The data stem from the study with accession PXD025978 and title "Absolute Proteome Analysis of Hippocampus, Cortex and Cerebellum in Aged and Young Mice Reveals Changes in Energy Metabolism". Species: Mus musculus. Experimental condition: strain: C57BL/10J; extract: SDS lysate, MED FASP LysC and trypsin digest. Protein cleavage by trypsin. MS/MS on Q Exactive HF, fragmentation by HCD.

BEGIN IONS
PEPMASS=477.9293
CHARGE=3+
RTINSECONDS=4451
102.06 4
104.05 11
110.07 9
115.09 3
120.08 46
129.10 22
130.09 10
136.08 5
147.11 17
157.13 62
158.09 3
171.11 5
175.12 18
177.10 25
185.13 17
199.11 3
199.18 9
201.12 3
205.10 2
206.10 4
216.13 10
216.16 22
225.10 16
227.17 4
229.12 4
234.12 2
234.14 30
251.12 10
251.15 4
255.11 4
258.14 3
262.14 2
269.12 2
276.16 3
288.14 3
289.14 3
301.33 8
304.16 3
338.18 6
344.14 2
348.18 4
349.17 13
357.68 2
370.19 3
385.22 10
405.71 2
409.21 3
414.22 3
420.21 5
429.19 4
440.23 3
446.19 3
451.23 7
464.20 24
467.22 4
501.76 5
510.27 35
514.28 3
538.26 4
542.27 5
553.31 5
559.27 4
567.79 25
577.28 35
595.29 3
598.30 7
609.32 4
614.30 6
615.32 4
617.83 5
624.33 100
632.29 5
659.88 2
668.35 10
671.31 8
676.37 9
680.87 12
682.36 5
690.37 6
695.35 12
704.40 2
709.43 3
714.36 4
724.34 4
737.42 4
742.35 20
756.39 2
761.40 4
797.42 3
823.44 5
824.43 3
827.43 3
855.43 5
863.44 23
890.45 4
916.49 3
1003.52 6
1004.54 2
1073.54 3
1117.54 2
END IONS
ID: ALIDRPAPFFER
Confidence: firm
Mods: none; Molecular formula: C67H102N18O17; Error: -0.7 ppm; Cleavages seen: 10 of 11; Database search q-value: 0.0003; From protein: Band 4.1-like protein 1 (Epb41l1, Q9Z2H5); Taxon: Mus musculus; Cleavage: one end was not made by the enzyme; Stretches of unproven order: P6-A7
Assigned peaks:
E immonium 102.06
F immonium 120.08
a2+ 157.13
y1-NH3+ 158.09
y1+ 175.12
b2+ 185.13
LI-CO internal 199.18
ID-CO internal 201.12
LI internal 227.17
ID internal 229.12
y2+ 304.16
y5++ 348.18
IDR internal 385.22
DRPA internal 440.23
y3+ 451.23
y8-NH3++ 501.76
y8++ 510.27
y9-NH3++ 559.27
y9++ 567.79
y4+ 598.30
y10-H2O++ 615.32
y10++ 624.33
y11++ 680.87
y5+ 695.35
b7+ 737.42
y7+ 863.44
y9-NH3+ 1117.54